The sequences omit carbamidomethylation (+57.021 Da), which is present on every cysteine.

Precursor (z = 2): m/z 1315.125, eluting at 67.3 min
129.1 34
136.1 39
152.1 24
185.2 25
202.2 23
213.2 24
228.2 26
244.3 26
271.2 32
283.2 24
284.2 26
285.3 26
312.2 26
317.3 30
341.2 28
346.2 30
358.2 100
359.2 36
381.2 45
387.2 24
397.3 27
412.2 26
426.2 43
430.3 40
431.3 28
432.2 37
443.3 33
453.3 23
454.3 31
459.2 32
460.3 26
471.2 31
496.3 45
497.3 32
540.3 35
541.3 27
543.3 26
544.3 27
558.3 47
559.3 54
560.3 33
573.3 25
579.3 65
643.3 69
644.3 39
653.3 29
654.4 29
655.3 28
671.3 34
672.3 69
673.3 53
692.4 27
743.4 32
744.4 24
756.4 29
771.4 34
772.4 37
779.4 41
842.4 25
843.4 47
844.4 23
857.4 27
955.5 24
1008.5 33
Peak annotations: 129.1: y1-18, 283.2: b3-18, 284.2: b3-17, 341.2: b4-17, 358.2: b4, 359.2: b4 13C, 381.2: y3, 443.3: a5, 453.3: b5-18, 454.3: b5-17, 471.2: b5, 496.3: y4, 643.3: y5, 644.3: y5 13C, 654.4: b7-18, 672.3: b7, 756.4: y6, 843.4: y7, 844.4: y7 13C, 857.4: b9
Plausible peptides:
1) DANGINSNATSASLQLTQSIFDM(+15.99)SK - 0.90
Modified residues: oxidation on M23
Calculated mass: 2628.2337 Da
Cleavages seen: 9 of 24
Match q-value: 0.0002
From protein: Outer membrane protein TolC (tolC, P02930)
Protein positions: 78-102
Neutral mass: 2628.235 Da
Order taken from the database: D1-G4, N6-S7, N8-A9, T10-Q18, M23-K25

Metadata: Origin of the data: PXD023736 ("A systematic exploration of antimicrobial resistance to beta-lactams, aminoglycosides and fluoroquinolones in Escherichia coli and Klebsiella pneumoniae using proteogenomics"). The biological source of the sample is Escherichia coli. Sample conditions: material: cell pellet; medium: Mueller-Hinton II broth; time: overnight culture. Cleavage enzyme: trypsin. Acquired on Orbitrap Fusion Lumos with HCD. MS2 resolution: low (0.5 m/z tolerance).